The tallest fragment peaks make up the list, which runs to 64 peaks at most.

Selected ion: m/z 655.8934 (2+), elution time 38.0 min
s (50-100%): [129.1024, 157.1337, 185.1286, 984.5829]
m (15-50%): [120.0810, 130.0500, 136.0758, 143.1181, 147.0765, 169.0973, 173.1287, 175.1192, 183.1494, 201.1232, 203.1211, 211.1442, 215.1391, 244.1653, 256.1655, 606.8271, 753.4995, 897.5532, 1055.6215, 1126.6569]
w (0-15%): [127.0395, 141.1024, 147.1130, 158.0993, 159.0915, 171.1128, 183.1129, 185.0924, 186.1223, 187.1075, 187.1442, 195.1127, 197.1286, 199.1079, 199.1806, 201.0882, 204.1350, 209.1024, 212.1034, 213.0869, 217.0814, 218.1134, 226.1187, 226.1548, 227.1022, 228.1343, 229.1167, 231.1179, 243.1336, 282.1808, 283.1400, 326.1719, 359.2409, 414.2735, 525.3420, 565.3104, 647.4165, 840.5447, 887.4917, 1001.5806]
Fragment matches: a2 (157.1337); y1 (175.1192); b2 (185.1286); b3 (256.1655); PAL internal (282.1808); y3 (359.2409); y7 (753.4995); y9 (897.5532); y10 (984.5829); y11 (1055.6215); y12 (1126.6569)
Putative IDs:
1. ALAASGSPALLLAR (confident, 99%)
Modifications: none
Calculated monoisotopic mass: 1309.7718 Da
Explained intensity: 32%
Bond coverage: 7 of 13
Peptide ends: one end was not made by the enzyme

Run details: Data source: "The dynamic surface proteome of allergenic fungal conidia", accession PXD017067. The sample: organism: Alternaria alternata; material: resting conidia. The peptides come from proteins digested with trypsin. Instrument: Q Exactive.